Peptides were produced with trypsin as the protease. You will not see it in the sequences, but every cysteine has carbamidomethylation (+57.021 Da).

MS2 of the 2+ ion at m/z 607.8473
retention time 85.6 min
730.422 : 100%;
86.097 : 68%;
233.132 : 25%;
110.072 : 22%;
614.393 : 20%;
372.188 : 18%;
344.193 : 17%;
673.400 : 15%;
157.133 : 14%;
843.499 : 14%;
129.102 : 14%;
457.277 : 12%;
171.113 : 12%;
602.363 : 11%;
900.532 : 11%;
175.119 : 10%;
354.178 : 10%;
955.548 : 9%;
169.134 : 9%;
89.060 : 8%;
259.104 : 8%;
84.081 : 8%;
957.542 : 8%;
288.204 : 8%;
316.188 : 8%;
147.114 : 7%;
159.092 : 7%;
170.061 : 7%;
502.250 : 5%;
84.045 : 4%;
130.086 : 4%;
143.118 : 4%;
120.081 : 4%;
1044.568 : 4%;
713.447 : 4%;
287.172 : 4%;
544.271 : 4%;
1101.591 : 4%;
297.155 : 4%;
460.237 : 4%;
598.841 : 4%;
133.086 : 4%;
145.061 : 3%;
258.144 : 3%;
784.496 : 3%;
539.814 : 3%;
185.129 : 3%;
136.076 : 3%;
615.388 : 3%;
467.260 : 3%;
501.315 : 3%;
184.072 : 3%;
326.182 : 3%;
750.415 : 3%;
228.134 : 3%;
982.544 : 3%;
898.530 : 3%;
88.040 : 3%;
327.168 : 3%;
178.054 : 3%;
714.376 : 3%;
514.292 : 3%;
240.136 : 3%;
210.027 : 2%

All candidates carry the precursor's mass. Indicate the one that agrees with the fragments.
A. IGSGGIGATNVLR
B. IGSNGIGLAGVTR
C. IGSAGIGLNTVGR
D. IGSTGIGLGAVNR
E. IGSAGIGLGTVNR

A
Matched b and y ions: 15 for A, 9 for B, 6 for C, 6 for D and 6 for E.

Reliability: very strong, 99%
Fragment annotation: 175.119: y1, 288.204: y2, 501.315: y4, 602.363: y5, 673.400: y6, 730.422: y7, 843.499: y8, 900.532: y9, 957.542: y10, 1044.568: y11, 1101.591: y12, 171.113: b2, 258.144: b3, 372.188: b5, 714.376: b9, 240.136: b3-18, 297.155: b4-18, 354.178: b5-18, 467.260: b6-18, 143.118: a2, 344.193: a5, 598.841: precursor-18^2, 145.061: int GS, 228.134: int GGI, 259.104: int GSGG, 86.097: L/I immonium